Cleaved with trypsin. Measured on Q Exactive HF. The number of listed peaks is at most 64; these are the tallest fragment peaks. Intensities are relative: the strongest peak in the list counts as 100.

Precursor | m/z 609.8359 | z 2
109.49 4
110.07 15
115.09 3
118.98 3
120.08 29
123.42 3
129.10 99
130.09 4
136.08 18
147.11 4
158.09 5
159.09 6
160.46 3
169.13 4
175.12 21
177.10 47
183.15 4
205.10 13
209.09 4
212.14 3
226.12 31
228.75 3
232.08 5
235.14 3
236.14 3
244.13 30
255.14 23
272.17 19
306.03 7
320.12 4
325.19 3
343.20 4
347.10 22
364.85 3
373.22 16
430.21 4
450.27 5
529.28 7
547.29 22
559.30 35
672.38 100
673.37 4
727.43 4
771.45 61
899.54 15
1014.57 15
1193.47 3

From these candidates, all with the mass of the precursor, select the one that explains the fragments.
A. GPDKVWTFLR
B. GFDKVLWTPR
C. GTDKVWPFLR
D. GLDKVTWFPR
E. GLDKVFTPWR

B
Matched b and y ions stand at 1 for A, 12 for B, 1 for C, 2 for D and 2 for E.

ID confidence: 99%
Fragment assignments: 120.08 immonium F, 158.09 y1-NH3, 159.09 immonium W, 175.12 y1, 177.10 a2, 205.10 b2, 244.13 DK internal, 255.14 y2-NH3, 272.17 y2, 320.12 b3, 343.20 DKV internal, 373.22 y3, 430.21 b4-H2O, 450.27 y7²⁺, 529.28 b5-H2O, 547.29 b5, 559.30 y4, 672.38 y5, 771.45 y6, 899.54 y7, 1014.57 y8